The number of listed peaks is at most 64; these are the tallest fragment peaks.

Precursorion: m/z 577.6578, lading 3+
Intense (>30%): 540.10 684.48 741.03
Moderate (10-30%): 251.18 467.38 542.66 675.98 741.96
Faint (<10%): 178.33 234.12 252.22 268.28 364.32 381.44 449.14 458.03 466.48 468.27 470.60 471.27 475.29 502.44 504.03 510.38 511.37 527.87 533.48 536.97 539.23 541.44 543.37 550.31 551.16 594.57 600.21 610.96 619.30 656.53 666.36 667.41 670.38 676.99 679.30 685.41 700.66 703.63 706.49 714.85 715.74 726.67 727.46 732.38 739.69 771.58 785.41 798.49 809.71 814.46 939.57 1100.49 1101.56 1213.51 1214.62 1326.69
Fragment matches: 467.38: y7 2+, 610.96: y10 2+, 684.48: y11 2+, 741.03: y12 2+, 809.71: y13 2+, 540.10: y13 3+, 251.18: b2, 511.37: b4, 798.49: b7, 675.98: b11 2+
Top candidate: LHLFASEQR(+10)EEIIK(+8) [near certain, 99%]
Formula: C65[13C]12H125N15[15N]6O23
Error: +2.0 ppm
Explained intensity: 56%
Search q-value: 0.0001
Source protein: DnaJ homolog subfamily C member 13 (DNAJC13, O75165)
Residues: 179-192
Species: Homo sapiens
Order not shown by the fragments: A5-E7, Q8-E11, I12-K14

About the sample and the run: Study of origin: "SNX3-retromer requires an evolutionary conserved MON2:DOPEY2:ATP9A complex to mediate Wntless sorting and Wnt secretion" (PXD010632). Sample: Homo sapiens. Recorded for this sample: strain: RPE-1; material: cell lysate; extract: GFP nanotrap immunoprecipitation; silac channels: GFP (light), GFP-SNX3 (medium), GFP-SNX12 (heavy). The protease used was trypsin. Note that the data were acquired on LTQ Orbitrap Velos with CID fragmentation. Fragment tolerance: 0.5 m/z.